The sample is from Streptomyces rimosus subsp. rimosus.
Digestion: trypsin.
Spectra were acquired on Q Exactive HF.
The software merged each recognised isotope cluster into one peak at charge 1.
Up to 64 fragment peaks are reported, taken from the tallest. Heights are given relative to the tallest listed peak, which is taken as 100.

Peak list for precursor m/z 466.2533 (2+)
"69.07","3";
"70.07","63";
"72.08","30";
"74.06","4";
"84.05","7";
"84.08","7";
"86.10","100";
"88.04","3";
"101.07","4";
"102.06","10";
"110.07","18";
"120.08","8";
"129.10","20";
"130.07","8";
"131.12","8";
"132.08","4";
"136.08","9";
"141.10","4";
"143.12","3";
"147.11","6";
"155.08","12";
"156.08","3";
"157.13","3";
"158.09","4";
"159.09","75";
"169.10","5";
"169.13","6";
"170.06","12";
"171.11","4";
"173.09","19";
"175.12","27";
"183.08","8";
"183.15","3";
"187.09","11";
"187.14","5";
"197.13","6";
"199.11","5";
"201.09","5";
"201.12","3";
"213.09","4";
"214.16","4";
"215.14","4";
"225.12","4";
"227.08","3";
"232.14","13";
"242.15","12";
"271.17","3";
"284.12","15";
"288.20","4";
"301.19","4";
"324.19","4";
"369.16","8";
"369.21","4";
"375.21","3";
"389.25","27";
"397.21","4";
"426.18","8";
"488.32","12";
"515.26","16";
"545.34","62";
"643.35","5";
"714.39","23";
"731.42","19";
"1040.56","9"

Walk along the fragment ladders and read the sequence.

The precursor ion (m/z 466.2533, charge 2+) has a neutral mass of 930.492 Da.

y ladder from the C-terminus, baseline water + proton = 19.018:
y1 175.12: +156.10 = R
y2 288.20: +113.08 = L/I
y3 389.25: +101.05 = T
y4 488.32: +99.07 = V
y5 545.34: +57.02 = G
y6 731.42: +186.08 = W
Difference between MH+ and the last y ion: 200.08 = a gap that fits A + E (order open)

Result: <gap 200.08>WGVTLR, incomplete where a mass is shown. Leu and Ile weigh the same, so both are written L.

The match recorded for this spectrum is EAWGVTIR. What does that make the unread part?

200.08 Da is EA, whose residues add up to 200.080.
Total: 930.492 Da calculated, 930.492 Da from the precursor.

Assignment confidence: firm, 99%
What each peak is: 175.12 is y1+, 288.20 is y2+, 389.25 is y3+, 488.32 is y4+, 545.34 is y5+, 731.42 is y6+, 201.09 is b2+, 158.09 is y1-NH3+, 271.17 is y2-NH3+, 714.39 is y6-NH3+, 183.08 is b2-H2O+, 369.16 is b3-H2O+, 426.18 is b4-H2O+, 102.06 is a1+, 173.09 is a2+, 187.14 is internal TI-CO, 197.13 is internal TI-H2O, 201.12 is internal VT, 215.14 is internal TI, 72.08 is immonium V, 74.06 is immonium T, 84.05 is immonium E-H2O, 86.10 is immonium L/I, 159.09 is immonium W